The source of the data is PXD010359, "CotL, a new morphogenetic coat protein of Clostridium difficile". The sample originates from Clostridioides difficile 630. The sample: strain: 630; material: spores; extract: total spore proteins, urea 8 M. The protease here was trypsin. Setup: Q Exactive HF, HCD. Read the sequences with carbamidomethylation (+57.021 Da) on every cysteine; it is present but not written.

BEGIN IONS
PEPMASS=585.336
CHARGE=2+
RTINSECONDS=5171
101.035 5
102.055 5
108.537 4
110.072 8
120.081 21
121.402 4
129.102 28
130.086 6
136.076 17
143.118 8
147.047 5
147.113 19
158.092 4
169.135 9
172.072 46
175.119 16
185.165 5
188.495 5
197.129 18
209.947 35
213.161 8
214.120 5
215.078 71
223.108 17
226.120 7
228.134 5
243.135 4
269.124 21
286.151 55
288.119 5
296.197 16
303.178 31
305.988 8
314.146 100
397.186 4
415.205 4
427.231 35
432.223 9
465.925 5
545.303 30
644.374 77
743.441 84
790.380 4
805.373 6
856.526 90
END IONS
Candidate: [+43.0058]-GNVLVVIEQR - 85%
Calculated monoisotopic mass: 1168.6564 Da
Matched intensity: 66%
Source protein: Electron transfer flavoprotein subunit alpha (etfA3, Q18AQ5)
Taxon: Clostridioides difficile
Neutral mass: 1168.657 Da
Explained peaks:
101.04 b1
102.06 imm E
158.09 y1-17
175.12 y1
185.17 int(VL-28)
213.16 int(VL)
214.12 int(NV)
215.08 b2
243.14 int(IE)
286.15 a3
303.18 y2
314.15 b3
427.23 b4
432.22 y3
545.30 y4
644.37 y5
743.44 y6
856.53 y7